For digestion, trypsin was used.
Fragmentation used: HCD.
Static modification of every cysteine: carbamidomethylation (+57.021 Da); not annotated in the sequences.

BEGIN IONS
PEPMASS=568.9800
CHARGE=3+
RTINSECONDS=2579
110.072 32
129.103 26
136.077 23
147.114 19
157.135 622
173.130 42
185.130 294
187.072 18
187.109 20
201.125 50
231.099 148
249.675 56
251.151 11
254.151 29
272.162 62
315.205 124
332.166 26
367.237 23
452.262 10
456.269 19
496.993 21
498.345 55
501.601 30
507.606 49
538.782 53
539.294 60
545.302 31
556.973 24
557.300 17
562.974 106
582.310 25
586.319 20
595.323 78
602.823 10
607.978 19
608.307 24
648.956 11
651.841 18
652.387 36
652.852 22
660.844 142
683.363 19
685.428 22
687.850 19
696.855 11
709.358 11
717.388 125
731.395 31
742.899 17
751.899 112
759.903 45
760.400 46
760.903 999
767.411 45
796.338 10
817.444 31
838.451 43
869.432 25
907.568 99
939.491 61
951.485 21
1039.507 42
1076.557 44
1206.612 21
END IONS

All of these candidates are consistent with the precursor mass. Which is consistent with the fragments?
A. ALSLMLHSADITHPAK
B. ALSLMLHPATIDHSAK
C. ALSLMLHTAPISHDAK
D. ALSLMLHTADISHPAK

The answer is D, ALSLMLHTADISHPAK.

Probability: 99%
Marked peaks:
- y1, 147.11
- y3, 315.21
- y4, 452.26
- y5, 539.29
- y6, 652.39
- y7, 767.41
- y8, 838.45
- y9, 939.49
- y10, 1076.56
- y10++, 538.78
- y11++, 595.32
- y12++, 660.84
- y13++, 717.39
- y14++, 760.90
- y14+++, 507.61
- y15++, 817.44
- y15+++, 545.30
- b2, 185.13
- b3, 272.16
- y1-H2O, 129.10
- y2-NH3, 201.13
- y11-H2O++, 586.32
- y12-H2O++, 651.84
- y14-H2O++, 751.90
- b3-H2O, 254.15
- b4-H2O, 367.24
- a2, 157.14
- parent-H2O+++, 562.97
- int. AD, 187.07
- int. LH, 251.15
- int. SLM, 332.17
- immonium H, 110.07